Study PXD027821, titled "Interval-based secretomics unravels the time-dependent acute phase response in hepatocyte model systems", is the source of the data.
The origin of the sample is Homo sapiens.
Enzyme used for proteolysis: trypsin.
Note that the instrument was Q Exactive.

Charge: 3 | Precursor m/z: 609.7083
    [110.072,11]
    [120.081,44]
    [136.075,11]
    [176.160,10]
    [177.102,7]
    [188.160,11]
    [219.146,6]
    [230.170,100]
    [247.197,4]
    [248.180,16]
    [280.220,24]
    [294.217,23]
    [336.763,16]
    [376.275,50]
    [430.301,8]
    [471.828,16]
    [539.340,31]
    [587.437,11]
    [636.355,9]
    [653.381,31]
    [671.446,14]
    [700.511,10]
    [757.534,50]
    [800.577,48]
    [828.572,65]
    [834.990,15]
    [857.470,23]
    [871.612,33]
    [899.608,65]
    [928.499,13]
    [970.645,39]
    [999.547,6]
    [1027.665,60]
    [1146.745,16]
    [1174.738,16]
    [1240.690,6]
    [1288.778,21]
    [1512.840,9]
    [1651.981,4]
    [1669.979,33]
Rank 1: (+229.16)-K(+229.16)LGAAAGFNYK(+229.16)
Chance of being right: 0.99
PTMs: a TMT 6/10/11-plex tag on the N-terminus, a TMT 6/10/11-plex tag on K1 and a TMT 6/10/11-plex tag on K11
Molecular formula: C77[13C]12H142N17[15N]3O20
Error: +0.4 ppm
Intensity explained: 77%
Bonds covered: 10 of 10
Protein match: Quinone oxidoreductase PIG3 (TP53I3, Q53FA7)
Neutral mass: 1826.103 Da
Stretches of unproven order: none
Ions assigned:
mz,ion
376.28,y1
539.34,y2
653.38,y3
857.47,y5
999.55,y7
1240.69,y10
294.22,b1 2+
700.51,b2
757.53,b3
828.57,b4
899.61,b5
970.65,b6
1027.67,b7
1174.74,b8
1288.78,b9
636.36,y3-NH3
800.58,a4
871.61,a5
1146.75,a8
120.08,F immonium
136.08,Y immonium
230.17,cleaved tag